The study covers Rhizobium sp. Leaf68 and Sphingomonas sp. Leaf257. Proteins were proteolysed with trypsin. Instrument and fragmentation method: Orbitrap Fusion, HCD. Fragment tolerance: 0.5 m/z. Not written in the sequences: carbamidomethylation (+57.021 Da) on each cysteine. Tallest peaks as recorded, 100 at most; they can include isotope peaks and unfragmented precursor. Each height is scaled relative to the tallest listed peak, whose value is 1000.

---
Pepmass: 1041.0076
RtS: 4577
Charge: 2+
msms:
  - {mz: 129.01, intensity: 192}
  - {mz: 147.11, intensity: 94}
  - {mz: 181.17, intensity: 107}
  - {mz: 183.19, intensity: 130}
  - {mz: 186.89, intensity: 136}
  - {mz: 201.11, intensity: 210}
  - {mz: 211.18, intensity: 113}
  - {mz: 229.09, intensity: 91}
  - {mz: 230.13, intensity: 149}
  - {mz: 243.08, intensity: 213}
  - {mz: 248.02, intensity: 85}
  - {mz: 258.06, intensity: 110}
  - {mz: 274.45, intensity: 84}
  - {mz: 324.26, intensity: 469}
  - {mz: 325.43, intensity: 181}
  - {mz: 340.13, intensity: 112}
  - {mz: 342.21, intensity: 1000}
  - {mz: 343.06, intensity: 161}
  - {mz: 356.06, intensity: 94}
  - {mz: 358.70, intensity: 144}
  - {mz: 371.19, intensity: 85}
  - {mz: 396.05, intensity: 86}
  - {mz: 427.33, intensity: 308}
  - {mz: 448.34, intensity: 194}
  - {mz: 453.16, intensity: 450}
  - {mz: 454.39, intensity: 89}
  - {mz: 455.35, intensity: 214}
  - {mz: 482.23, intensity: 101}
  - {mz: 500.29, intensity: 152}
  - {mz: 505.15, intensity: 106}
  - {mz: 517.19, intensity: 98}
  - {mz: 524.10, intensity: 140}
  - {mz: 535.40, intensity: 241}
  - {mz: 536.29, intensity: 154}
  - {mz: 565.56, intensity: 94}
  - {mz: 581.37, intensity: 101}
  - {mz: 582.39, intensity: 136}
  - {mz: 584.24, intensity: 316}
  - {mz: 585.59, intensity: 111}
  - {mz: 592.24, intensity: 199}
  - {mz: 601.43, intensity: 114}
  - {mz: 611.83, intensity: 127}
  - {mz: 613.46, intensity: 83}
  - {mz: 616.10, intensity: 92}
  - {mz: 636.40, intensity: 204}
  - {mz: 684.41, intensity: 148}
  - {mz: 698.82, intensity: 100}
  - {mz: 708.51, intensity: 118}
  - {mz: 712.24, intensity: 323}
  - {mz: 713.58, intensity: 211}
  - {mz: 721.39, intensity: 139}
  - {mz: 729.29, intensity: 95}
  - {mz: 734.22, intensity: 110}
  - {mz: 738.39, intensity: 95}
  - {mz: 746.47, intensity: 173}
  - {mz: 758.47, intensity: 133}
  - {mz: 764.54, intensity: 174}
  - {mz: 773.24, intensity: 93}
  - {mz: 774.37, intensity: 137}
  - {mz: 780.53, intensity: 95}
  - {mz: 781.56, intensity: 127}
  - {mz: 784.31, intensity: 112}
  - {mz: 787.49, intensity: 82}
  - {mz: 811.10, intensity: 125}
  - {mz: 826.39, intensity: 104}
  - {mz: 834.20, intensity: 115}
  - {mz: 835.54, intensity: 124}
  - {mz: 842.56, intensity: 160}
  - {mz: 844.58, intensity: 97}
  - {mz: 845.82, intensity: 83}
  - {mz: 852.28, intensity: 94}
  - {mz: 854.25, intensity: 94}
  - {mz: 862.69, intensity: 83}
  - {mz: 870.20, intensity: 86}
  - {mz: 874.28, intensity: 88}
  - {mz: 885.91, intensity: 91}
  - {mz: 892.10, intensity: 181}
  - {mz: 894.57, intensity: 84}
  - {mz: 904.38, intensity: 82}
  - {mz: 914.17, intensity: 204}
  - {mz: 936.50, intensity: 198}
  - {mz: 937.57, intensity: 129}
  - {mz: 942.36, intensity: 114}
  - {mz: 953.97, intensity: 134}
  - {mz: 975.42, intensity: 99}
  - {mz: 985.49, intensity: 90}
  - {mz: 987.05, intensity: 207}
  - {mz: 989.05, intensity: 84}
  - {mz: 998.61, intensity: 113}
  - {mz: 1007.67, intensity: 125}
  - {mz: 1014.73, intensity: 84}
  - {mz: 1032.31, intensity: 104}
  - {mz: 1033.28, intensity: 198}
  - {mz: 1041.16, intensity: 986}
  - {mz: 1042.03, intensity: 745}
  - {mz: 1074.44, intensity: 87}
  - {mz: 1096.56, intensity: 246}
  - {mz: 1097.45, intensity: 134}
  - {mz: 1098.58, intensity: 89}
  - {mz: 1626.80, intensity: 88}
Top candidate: MPLLEQCICTAQTSSLTK, probability 0.99
PTMs: only the fixed ones
Formula: C86H149N23O30S3
Theoretical neutral mass: 2080.0003 Da
Source protein: LysR family transcriptional regulator (HKX05_05185, A0A7Y7UTR2)
Protein positions: 116-133
Residues the ladder does not order: M1-P2, C7-I8, S15-T17
Identified fragments:
y1 +K: 147.11
y4 +SLT: 448.34
y5 +S: 535.40
y6 +T: 636.40
y7 +Q: 764.54
y8 +A: 835.54
y9 +T: 936.50
y10 +C: 1096.56
y14: 1626.80
b2 +MP: 229.09
b3 +L: 342.21
b4 +L: 455.35
b5 +E: 584.24
b6 +Q: 712.24
b8 +CI: 985.49
y2-H2O: 230.13
y7-H2O: 746.47
b2-H2O: 211.18
b3-H2O: 324.26
a2: 201.11
a4: 427.33
a6: 684.41
prec-H2O++: 1032.31
y9 isotope: 937.57
y10 isotope: 1097.45